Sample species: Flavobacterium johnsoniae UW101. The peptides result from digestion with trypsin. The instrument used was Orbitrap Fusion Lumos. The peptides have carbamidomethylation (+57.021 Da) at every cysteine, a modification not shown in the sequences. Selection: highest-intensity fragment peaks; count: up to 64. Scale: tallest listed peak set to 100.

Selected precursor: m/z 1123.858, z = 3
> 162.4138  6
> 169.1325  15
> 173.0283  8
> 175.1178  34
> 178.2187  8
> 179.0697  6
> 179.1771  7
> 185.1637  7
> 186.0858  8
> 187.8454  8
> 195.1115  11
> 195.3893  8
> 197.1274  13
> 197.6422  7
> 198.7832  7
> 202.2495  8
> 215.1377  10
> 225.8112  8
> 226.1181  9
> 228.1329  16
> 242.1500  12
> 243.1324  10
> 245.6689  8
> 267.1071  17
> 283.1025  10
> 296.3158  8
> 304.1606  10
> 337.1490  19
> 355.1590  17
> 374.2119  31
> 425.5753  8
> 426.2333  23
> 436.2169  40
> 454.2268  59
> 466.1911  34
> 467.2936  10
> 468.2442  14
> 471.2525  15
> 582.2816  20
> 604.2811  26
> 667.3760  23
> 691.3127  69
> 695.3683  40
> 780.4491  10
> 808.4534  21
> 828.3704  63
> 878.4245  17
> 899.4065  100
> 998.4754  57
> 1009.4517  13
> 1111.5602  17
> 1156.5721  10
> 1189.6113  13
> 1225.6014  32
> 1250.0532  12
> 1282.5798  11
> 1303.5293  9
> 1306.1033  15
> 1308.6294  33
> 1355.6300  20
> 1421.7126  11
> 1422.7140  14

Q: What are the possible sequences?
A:
1) (pyro)-QDKVQIISCTGANLEEDIM(ox)NLVAHSHYER, 99%

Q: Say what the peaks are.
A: y1 = 175.1178, internal-AN = 186.0858, internal-LE-28 = 215.1377, internal-VQ = 228.1329, internal-QI = 242.1500, internal-LE = 243.1324, y2 = 304.1606, b3-18 = 337.1490, b3 = 355.1590, a4 = 426.2333, b4-18 = 436.2169, b4 = 454.2268, internal-DKVQ = 471.2525, b5 = 582.2816, y4 = 604.2811, a6 = 667.3760, y5 = 691.3127, b6 = 695.3683, b7 = 808.4534, y6 = 828.3704, y7 = 899.4065, y8 = 998.4754, y9 = 1111.5602, y10 = 1225.6014, y11-64 = 1308.6294, y12-64 = 1421.7126, y12-64 isotope = 1422.7140

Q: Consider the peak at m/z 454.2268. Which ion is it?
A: It is b4 at m/z 454.2268: the first 4 residues (QDKV), charge 1+.

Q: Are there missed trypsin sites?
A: No cut occurred after K3, so the count is 1.